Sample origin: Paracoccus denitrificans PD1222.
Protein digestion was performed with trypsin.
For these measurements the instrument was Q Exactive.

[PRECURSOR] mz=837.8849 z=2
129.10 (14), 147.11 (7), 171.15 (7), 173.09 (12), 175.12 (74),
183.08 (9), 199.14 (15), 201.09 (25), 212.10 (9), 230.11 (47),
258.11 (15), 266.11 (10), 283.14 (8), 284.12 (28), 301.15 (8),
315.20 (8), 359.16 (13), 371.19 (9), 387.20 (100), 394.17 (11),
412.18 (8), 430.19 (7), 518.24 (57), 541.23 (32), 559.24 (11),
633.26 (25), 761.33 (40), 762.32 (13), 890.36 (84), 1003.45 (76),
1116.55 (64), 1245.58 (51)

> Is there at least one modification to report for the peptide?
Nope.

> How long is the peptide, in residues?
14 residues in total.

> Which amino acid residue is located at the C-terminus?
It is arginine (R).

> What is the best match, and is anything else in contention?
* EATQELLEQDMPDR (firm)

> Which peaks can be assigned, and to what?
175.12 y1, 387.20 y3, 518.24 y4, 633.26 y5, 761.33 y6, 890.36 y7, 1003.45 y8, 1116.55 y9, 1245.58 y10, 201.09 b2, 430.19 b4, 559.24 b5, 183.08 b2-18, 284.12 b3-18, 412.18 b4-18, 541.23 b5-18, 173.09 a2, 212.10 int. TQ-18, 230.11 int. TQ, 258.11 int. QE, 283.14 int. ATQ-18, 301.15 int. ATQ, 359.16 int. TQE, 371.19 int. QEL

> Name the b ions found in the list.
b2, b4 and b5.

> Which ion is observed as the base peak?
You are looking at y3 at m/z 387.20, which corresponds to the last 3 residues (PDR), charge 1+.

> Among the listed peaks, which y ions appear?
y1, y3, y4, y5, y6, y7, y8, y9 and y10.